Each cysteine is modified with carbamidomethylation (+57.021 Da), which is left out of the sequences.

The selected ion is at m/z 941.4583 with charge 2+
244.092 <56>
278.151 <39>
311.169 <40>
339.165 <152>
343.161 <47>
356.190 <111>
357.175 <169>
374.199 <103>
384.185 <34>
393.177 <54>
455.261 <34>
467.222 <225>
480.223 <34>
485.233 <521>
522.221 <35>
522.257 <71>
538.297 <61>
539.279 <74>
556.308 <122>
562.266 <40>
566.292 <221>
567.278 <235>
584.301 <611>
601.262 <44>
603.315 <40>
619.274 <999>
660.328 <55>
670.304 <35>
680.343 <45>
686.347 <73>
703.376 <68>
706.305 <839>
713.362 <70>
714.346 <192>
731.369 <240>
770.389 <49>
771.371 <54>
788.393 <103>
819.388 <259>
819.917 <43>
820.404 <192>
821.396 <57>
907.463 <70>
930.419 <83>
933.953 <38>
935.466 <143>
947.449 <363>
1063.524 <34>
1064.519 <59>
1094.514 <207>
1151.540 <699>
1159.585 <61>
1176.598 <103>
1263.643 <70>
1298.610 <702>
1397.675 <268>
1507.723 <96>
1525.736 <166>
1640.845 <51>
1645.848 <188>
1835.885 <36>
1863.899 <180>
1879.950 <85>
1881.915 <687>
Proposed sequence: ENLQVFGFQLSPEDMK (prob. 99%)
Chemical formula: C84H128N20O27S
Intensity explained: 79%
Cleavages seen: 13 of 15
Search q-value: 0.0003
Organism: Mus musculus
Stretches of unproven order: E1-N2, M15-K16
Explained peaks: b2 (244.092), y2 (278.151), b3-H2O (339.165), int. NLQ (356.190), b3 (357.175), y3 (393.177), int. NLQV (455.261), b4-H2O (467.222), int. FGFQ (480.223), b4 (485.233), y4 (522.221), a5 (556.308), b5-H2O (566.292), b5-NH3 (567.278), b5 (584.301), y5-H2O (601.262), y5 (619.274), a6 (703.376), y6 (706.305), b6-H2O (713.362), b6-NH3 (714.346), b6 (731.369), b7-H2O (770.389), b7-NH3 (771.371), b7 (788.393), y7 (819.388), y14^2 (819.917), a8 (907.463), y8-NH3 (930.419), b8 (935.466), y8 (947.449), b9 (1063.524), y9 (1094.514), y10 (1151.540), b10-NH3 (1159.585), b10 (1176.598), b11 (1263.643), y11 (1298.610), y12 (1397.675), y13-H2O (1507.723), y13 (1525.736)

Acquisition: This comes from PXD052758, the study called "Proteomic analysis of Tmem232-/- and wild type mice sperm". Species: Mus musculus. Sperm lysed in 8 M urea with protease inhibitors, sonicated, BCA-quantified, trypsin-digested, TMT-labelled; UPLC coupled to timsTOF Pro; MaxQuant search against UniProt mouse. The protein sample was treated with trypsin for digestion. The instrument used was timsTOF Pro. Where isotope peaks gave a fragment's charge, it was converted to its singly charged m/z.